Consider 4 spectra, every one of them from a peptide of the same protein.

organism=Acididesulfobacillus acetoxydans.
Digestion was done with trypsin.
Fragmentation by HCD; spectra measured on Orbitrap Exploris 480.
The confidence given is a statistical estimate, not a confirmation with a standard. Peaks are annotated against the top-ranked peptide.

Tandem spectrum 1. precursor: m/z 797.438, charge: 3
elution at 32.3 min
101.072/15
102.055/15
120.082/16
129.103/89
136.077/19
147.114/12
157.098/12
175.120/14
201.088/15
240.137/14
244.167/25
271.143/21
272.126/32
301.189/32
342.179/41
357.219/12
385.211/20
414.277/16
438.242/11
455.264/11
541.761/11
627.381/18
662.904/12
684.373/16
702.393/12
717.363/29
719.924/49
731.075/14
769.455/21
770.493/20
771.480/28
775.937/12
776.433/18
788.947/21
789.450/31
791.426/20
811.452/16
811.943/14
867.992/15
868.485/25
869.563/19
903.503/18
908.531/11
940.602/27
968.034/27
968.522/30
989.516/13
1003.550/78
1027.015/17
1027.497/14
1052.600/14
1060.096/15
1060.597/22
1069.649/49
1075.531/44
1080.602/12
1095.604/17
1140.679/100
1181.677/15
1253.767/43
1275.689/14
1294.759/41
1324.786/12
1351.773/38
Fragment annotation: 175.120 y1 | 1275.689 y11 | 702.393 y12++ | 775.937 y13++ | 811.452 y14++ | 867.992 y15++ | 903.503 y16++ | 968.034 y17++ | 1003.550 y18++ | 1060.096 y19++ | 1095.604 y20++ | 201.088 b2 | 272.126 b3 | 385.211 b4 | 438.242 b5-H2O | 102.055 a1 | 357.219 a4 | 791.426 prec-H2O+++ | 101.072 Imm-Q | 120.082 Imm-F | 776.433 y13++ 13C | 1060.597 y19++ 13C
Possible sequences:
1. EAAIAEAIAFKETEMQKAVALR [99%]

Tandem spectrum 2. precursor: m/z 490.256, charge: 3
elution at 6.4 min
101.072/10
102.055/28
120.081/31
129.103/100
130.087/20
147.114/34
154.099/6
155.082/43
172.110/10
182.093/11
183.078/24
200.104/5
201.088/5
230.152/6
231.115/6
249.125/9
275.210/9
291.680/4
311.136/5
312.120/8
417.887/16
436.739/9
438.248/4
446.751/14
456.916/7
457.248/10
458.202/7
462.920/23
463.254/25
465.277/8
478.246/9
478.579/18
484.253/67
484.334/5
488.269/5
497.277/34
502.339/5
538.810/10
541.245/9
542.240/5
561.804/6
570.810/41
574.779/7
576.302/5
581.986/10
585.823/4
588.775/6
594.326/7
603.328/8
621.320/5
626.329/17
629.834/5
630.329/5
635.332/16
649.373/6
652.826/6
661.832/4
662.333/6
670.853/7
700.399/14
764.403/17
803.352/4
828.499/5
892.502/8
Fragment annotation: 147.114 y1 | 275.210 y2 | 502.339 y4 | 649.373 y5 | 764.403 y6 | 892.502 y7 | 446.751 y7++ | 497.277 y8++ | 570.810 y9++ | 635.332 y10++ | 670.853 y11++ | 200.104 b2 | 541.245 b9++ | 661.832 b11++ | 129.103 y1-H2O | 130.087 y1-NH3 | 700.399 y6-CH4SO | 828.499 y7-CH4SO | 465.277 y8-CH4SO++ | 488.269 y8-H2O++ | 538.810 y9-CH4SO++ | 561.804 y9-H2O++ | 626.329 y10-H2O++ | 662.333 y11-NH3++ | 182.093 b2-H2O | 183.078 b2-NH3 | 311.136 b3-H2O | 312.120 b3-NH3 | 458.202 b4-H2O | 803.352 b7-NH3 | 588.775 b10-H2O++ | 652.826 b11-H2O++ | 101.072 a1 | 172.110 a2 | 484.253 prec-H2O+++ | 201.088 int(AE) | 230.152 int(TK) | 231.115 int(FT-H2O) | 249.125 int(FT) | 102.055 Imm-E | 120.081 Imm-F
Possible sequences:
1. QAEFTKDM[Oxidation]NLKK [99%]

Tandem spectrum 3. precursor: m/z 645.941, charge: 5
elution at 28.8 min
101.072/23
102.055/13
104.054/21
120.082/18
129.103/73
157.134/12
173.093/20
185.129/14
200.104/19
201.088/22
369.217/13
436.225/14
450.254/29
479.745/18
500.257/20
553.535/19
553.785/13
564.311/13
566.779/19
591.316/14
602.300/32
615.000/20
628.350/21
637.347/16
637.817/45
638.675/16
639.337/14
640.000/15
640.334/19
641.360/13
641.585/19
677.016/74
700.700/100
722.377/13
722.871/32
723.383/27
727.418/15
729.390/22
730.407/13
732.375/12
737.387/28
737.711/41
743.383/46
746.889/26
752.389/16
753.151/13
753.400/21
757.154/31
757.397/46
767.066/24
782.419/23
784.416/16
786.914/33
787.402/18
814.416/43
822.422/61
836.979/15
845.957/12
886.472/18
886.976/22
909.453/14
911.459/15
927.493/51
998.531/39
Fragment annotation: 566.779 y11++ | 602.300 y12++ | 637.817 y13++ | 722.871 y15++ | 786.914 y16++ | 822.422 y17++ | 886.472 y18++ | 591.316 y18+++ | 615.000 y19+++ | 638.675 y20+++ | 677.016 y21+++ | 700.700 y22+++ | 743.383 y23+++ | 767.066 y24+++ | 201.088 b2 | 628.350 b6 | 757.397 b7 | 814.416 b8 | 927.493 b9 | 998.531 b10 | 722.377 b23+++ | 911.459 b19-NH3++ | 173.093 a2 | 729.390 a7 | 157.134 int(AL-CO) | 185.129 int(AL) | 200.104 int(AQ) | 101.072 Imm-Q | 102.055 Imm-E | 104.054 Imm-M | 886.976 y18++ 13C
Possible sequences:
1. AEALRSEGLAQADAAKAQGLAAAEAERAAGMAR [99%]

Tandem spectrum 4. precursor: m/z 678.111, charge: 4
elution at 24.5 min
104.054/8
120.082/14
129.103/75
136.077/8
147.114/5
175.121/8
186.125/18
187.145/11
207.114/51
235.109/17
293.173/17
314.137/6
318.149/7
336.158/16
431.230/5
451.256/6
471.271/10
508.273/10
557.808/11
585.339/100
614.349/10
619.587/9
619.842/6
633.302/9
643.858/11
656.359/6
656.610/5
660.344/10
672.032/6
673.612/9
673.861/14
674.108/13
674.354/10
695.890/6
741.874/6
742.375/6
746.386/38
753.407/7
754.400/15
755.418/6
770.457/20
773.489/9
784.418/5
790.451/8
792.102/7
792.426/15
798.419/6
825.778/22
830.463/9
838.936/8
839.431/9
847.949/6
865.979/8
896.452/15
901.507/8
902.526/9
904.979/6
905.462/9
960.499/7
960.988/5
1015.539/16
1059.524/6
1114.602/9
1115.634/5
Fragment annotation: 175.121 y1 | 585.339 y5 | 293.173 y5++ | 770.457 y7 | 901.507 y8 | 451.256 y8++ | 1015.539 y9 | 508.273 y9++ | 1114.602 y10 | 557.808 y10++ | 614.349 y11++ | 695.890 y12++ | 753.407 y13++ | 838.936 y15++ | 896.452 y16++ | 960.499 y17++ | 754.400 y20+++ | 792.102 y21+++ | 825.778 y22+++ | 619.587 y22++++ | 656.359 y23++++ | 235.109 b2 | 336.158 b3 | 790.451 b7 | 660.344 b12++ | 741.874 b13++ | 798.419 b14++ | 847.949 b15++ | 904.979 b16++ | 784.418 b21+++ | 318.149 b3-H2O | 431.230 b4-H2O | 674.354 b6-NH3 | 839.431 b15-NH3++ | 207.114 a2 | 673.612 prec-H2O++++ | 673.861 prec-NH3++++ | 186.125 int(GK) | 104.054 Imm-M | 120.082 Imm-F | 136.077 Imm-Y | 619.842 y22++++ 13C | 656.610 y23++++ 13C | 674.108 prec-NH3++++ 13C | 742.375 b13++ 13C
Possible sequences:
1. SFTIKNVKDGNDYIVNMGKPEIAR [99%]

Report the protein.
Flotillin, C-terminal domain protein (DEACI_0823, A0A8S0WWC2).

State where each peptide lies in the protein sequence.
SFTIKNVKDGNDYIVNMGKPEIAR (172-195), EAAIAEAIAFKETEMQKAVALR (199-220), QAEFTKDMNLKK (244-255), AEALRSEGLAQADAAKAQGLAAAEAERAAGMAR (348-380).

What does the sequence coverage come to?
Of the 504 residues in the protein, the peptides cover 91, or 18%.